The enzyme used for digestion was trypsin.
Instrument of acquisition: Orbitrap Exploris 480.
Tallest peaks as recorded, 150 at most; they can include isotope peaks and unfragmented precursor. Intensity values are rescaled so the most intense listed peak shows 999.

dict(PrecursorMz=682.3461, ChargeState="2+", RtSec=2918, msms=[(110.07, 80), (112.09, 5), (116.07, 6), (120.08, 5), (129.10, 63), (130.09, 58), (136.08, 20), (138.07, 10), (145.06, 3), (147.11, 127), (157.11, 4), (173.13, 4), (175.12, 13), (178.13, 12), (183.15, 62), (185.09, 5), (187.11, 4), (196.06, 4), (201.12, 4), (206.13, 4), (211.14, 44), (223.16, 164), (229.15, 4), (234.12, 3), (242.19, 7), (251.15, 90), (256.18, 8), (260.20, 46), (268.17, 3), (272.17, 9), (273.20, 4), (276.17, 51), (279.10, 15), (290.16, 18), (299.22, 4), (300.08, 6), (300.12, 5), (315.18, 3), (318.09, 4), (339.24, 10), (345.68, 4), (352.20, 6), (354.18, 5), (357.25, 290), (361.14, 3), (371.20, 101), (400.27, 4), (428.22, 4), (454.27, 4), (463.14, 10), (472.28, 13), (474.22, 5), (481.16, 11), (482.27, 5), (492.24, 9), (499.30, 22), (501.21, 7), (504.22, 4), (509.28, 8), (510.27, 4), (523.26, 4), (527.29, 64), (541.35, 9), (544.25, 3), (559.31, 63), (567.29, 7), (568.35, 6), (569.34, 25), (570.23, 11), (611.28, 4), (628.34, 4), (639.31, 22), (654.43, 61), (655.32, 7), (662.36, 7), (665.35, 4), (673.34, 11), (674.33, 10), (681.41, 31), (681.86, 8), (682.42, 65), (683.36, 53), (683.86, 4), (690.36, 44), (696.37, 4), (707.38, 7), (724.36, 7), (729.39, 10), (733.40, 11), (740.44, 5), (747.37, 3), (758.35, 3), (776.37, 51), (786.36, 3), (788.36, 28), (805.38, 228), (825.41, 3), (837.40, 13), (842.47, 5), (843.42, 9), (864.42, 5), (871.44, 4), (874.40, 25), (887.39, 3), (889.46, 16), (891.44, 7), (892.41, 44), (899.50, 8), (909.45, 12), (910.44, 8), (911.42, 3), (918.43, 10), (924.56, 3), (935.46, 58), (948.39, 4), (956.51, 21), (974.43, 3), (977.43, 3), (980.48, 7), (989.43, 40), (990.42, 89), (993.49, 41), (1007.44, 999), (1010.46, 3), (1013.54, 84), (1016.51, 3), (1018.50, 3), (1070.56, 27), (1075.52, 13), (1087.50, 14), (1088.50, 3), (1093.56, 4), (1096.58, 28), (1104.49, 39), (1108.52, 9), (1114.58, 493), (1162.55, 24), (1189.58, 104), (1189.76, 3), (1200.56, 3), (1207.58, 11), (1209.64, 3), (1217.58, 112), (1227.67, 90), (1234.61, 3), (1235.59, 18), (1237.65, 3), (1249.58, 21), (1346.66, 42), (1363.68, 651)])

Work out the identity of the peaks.
y1: 147.11
y2: 260.20
y3: 357.25
y4: 472.28
y5: 559.31
y6: 674.33
y7: 837.40
y9: 993.49
y10: 1108.52
y11: 1207.58
b2: 256.18
b3: 371.20
b4: 428.22
b5: 527.29
b6: 690.36
b6(2+): 345.68
b7: 805.38
b8: 892.41
b9: 1007.44
b9(2+): 504.22
b10: 1104.49
b11: 1217.58
y1-H2O: 129.10
y1-NH3: 130.09
y2-H2O: 242.19
y3-H2O: 339.24
y4-H2O: 454.27
b3-NH3: 354.18
b5-H2O: 509.28
b5-NH3: 510.27
b7-NH3: 788.36
b8-H2O: 874.40
b9-H2O: 989.43
b9-NH3: 990.42
a5: 499.30
a6: 662.36
a8: 864.42
a11: 1189.58
precursor-H2O(2+): 673.34
precursor: 1363.68
int(PL-CO): 183.15
int(PL): 211.14
int(YD): 279.10
int(DSD-H2O): 300.08
int(SDP): 300.12
int(DSD): 318.09
int(YDSD): 481.16
R-NH3 immonium: 112.09
Y immonium: 136.08

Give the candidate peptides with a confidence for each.
RVDGVYDSDPLK
How sure: high, 99%
Next best: none close

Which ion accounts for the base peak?
The peak at m/z 1007.44 belongs to b9, i.e. the first 9 residues (RVDGVYDSD), charge 1+.

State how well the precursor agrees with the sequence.
Error in ppm: -0.2 (calculated m/z 682.3462).

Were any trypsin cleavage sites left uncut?
Count: 1. Location: after R1.

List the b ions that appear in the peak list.
b2, b3, b4, b5, b6, b7, b8, b9, b10 and b11.